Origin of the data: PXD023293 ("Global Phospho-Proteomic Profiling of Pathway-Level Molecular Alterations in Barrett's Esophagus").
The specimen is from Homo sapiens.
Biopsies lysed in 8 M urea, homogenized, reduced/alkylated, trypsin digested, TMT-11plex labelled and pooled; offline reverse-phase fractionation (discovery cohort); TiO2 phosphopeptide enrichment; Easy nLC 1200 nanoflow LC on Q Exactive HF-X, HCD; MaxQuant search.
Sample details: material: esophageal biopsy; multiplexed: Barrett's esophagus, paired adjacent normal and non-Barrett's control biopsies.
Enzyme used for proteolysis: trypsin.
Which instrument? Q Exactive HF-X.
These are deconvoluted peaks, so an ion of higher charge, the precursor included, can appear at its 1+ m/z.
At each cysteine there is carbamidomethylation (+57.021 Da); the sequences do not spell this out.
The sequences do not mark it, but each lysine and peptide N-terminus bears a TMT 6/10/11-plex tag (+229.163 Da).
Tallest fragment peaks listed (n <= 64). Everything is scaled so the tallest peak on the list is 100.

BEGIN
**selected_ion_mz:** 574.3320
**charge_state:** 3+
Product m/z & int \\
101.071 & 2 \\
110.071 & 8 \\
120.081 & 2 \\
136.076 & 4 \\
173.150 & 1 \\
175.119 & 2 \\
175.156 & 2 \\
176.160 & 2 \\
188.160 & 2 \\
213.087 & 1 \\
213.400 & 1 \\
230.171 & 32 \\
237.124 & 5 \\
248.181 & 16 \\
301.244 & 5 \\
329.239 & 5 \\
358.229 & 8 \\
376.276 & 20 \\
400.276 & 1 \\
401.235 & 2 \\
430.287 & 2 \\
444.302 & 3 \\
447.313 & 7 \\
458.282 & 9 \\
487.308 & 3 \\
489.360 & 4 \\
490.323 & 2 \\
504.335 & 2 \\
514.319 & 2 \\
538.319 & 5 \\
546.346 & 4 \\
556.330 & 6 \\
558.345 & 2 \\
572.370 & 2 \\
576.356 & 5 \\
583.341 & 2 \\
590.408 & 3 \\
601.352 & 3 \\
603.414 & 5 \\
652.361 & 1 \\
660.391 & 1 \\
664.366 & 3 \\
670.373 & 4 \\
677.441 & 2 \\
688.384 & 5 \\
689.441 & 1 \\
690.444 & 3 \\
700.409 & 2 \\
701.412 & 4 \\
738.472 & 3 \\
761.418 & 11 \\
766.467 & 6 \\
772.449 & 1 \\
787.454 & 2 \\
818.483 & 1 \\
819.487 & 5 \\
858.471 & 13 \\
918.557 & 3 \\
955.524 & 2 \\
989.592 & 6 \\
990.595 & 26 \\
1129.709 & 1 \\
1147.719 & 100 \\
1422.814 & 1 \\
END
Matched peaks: 101.071 imm. Q; 230.171 tag ion; 358.229 b1; 376.276 y1; 487.308 y2-NH3; 504.335 y2; 538.319 b3-H2O; 556.330 b3; 664.366 y3; 738.472 a5; 761.418 y4; 766.467 b5; 858.471 y5; 955.524 y6
Proposed peptide: QPTPLPPPCQK (99%)
Mods: only the fixed ones
Formula: C72[13C]8H131N17[15N]2O20S
Mass error: -0.3 ppm
Intensity explained: 29%
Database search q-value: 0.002
Source protein: Involucrin (IVL, P07476)
Species: Homo sapiens